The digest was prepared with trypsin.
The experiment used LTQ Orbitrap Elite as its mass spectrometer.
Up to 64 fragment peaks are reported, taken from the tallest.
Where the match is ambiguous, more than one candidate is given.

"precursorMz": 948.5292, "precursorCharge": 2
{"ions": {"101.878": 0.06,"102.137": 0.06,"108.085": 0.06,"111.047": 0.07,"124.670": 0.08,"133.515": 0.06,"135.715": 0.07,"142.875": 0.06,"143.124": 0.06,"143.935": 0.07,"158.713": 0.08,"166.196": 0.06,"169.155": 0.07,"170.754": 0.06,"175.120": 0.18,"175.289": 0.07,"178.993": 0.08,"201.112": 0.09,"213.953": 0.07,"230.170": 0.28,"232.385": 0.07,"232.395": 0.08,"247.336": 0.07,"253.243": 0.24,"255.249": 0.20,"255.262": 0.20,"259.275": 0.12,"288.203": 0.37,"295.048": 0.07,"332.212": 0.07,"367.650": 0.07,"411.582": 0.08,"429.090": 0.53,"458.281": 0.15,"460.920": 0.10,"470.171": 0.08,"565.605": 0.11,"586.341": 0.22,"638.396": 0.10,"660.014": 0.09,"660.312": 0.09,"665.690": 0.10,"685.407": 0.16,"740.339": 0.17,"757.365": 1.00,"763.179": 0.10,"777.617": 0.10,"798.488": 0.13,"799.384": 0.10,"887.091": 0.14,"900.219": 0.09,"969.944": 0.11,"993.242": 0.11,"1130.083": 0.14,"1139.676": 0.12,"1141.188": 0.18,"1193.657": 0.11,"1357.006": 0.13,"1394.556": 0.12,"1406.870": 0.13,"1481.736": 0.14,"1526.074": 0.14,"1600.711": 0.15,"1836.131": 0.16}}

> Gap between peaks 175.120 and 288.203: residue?
Peak-to-peak difference 113.083; matches leucine or isoleucine (L/I), residue mass 113.084.

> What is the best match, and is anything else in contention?
(tmt)-LDQVLILDPPC(cam)DLR
Assignment confidence: secure, 99%
Close rivals: none close

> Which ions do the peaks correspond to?
y6: 757.365
y2: 288.203
tag ion: 230.170
b3: 586.341
y1: 175.120
y6-NH3: 740.339
b4: 685.407
b2: 458.281
b5: 798.488
b8: 1139.676
y5: 660.312
int DPPC(cam): 470.171

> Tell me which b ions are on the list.
b2, b3, b4, b5 and b8.